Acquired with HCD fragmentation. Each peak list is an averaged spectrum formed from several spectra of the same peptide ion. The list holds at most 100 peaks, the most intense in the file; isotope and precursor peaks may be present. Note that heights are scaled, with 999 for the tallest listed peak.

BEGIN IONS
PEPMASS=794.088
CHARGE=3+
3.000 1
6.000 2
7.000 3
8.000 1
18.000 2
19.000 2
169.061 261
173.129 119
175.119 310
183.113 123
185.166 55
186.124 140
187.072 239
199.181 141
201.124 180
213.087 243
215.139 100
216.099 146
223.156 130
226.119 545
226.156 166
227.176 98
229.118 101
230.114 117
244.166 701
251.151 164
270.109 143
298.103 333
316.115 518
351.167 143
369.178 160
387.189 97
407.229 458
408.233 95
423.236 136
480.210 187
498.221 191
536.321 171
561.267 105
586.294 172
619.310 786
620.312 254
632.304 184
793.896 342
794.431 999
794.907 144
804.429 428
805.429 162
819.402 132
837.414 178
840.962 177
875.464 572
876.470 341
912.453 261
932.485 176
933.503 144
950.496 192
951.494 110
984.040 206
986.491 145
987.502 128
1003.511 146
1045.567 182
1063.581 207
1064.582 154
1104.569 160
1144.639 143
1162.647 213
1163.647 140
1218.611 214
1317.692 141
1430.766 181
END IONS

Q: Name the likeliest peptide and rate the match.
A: {"EGEVTLAHILVNTQAGKPDYPK": 0.99}

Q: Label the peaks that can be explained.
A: 244.166 = y2, 407.229 = y3, 619.310 = y5, 804.429 = y7, 875.464 = y8, 1104.569 = y10, 1218.611 = y11, 1317.692 = y12, 1430.766 = y13, 840.962 = y15 2+, 187.072 = b2, 316.115 = b3, 837.414 = b8, 950.496 = b9, 1063.581 = b10, 1162.647 = b11, 226.156 = y2-H2O, 986.491 = y9-NH3, 169.061 = b2-H2O, 298.103 = b3-H2O, 498.221 = b5-H2O, 819.402 = b8-H2O, 932.485 = b9-H2O, 1045.567 = b10-H2O, 1144.639 = b11-H2O, 173.129 = int. VT-CO, 183.113 = int. VT-H2O, 186.124 = int. GK, 199.181 = int. IL-CO, 201.124 = int. VT, 213.087 = int. PD, 215.139 = int. TL, 216.099 = int. NT, 223.156 = int. HI-CO, 227.176 = int. IL, 229.118 = int. EV, 230.114 = int. TQ, 251.151 = int. HI, 387.189 = int. GEVT, 423.236 = int. TLAH, 408.233 = y3 isotope, 620.312 = y5 isotope, 805.429 = y7 isotope, 876.470 = y8 isotope, 933.503 = b9-H2O isotope, 951.494 = b9 isotope, 987.502 = y9-NH3 isotope, 1064.582 = b10 isotope, 1163.647 = b11 isotope

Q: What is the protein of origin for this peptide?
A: Sel1-repeat-containing protein YjcO (yjcO, P0AF56), residues 103 to 124.

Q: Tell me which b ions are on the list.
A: b2, b3, b8, b9, b10 and b11.